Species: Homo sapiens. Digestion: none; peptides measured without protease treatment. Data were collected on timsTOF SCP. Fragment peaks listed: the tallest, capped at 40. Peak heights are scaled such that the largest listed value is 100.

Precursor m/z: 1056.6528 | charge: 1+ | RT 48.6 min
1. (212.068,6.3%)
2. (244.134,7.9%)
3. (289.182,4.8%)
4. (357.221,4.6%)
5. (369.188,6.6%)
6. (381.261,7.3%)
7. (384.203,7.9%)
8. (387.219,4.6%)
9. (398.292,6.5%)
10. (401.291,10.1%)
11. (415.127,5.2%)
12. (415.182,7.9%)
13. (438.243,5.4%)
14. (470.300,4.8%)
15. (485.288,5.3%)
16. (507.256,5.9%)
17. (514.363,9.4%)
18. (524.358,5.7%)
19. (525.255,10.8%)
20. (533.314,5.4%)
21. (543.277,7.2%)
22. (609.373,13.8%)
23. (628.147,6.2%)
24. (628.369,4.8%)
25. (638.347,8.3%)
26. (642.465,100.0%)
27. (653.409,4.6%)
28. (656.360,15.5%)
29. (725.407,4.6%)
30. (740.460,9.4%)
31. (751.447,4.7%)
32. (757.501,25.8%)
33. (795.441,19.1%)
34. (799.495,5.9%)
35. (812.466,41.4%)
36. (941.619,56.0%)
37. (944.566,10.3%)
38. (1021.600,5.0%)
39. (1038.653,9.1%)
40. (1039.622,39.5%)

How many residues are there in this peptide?
Residues: 9.

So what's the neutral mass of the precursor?
1055.646 Da = 1 × (m/z − 1.00728).

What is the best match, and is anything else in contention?
1. DALDKIRLI	99%

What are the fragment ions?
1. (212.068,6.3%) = unknown
2. (244.134,7.9%) = unknown
3. (289.182,4.8%) = unknown
4. (357.221,4.6%) = unknown
5. (369.188,6.6%) = unknown
6. (381.261,7.3%) = unknown
7. (384.203,7.9%) = unknown
8. (387.219,4.6%) = unknown
9. (398.292,6.5%) = internal KIR
10. (401.291,10.1%) = y(3)
11. (415.127,5.2%) = unknown
12. (415.182,7.9%) = b(4)
13. (438.243,5.4%) = unknown
14. (470.300,4.8%) = internal LDKI
15. (485.288,5.3%) = unknown
16. (507.256,5.9%) = unknown
17. (514.363,9.4%) = y(4)
18. (524.358,5.7%) = unknown
19. (525.255,10.8%) = b(5)-H2O
20. (533.314,5.4%) = unknown
21. (543.277,7.2%) = b(5)
22. (609.373,13.8%) = unknown
23. (628.147,6.2%) = unknown
24. (628.369,4.8%) = a(6)
25. (638.347,8.3%) = b(6)-H2O
26. (642.465,100.0%) = y(5)
27. (653.409,4.6%) = unknown
28. (656.360,15.5%) = b(6)
29. (725.407,4.6%) = unknown
30. (740.460,9.4%) = y(6)-NH3
31. (751.447,4.7%) = unknown
32. (757.501,25.8%) = y(6)
33. (795.441,19.1%) = b(7)-NH3
34. (799.495,5.9%) = unknown
35. (812.466,41.4%) = b(7)
36. (941.619,56.0%) = y(8)
37. (944.566,10.3%) = unknown
38. (1021.600,5.0%) = unknown
39. (1038.653,9.1%) = precursor-H2O
40. (1039.622,39.5%) = precursor-NH3